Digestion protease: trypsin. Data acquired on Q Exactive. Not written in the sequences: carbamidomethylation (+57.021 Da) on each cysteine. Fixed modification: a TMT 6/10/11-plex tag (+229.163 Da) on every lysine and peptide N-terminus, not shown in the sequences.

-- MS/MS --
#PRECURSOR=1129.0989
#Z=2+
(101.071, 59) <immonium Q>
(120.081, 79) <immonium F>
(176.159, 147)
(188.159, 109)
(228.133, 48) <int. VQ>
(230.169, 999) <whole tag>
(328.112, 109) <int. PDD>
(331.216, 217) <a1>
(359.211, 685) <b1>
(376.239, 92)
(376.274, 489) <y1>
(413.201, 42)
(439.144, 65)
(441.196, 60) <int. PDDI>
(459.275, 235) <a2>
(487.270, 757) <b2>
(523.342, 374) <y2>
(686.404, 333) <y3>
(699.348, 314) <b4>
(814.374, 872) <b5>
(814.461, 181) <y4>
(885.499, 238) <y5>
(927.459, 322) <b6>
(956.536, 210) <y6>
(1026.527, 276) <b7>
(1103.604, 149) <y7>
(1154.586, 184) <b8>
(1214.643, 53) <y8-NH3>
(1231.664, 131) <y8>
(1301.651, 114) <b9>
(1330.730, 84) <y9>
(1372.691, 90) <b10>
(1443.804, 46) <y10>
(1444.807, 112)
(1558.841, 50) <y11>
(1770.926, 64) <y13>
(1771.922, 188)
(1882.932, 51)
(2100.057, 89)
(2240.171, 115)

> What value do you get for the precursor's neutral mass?
Evaluating 2 × (m/z − 1.00728) gives 2256.183 Da.

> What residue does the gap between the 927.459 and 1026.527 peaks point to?
The step is 99.068; valine (V) has residue mass 99.068 and matches it.

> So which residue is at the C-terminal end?
Lysine (K).

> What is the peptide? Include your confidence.
EQPDDIVQFAAQYFK
Match confidence: 0.99
Other possibilities: -

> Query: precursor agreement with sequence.
The theoretical value, m/z 1129.0989, yields a relative error of 0.0 ppm.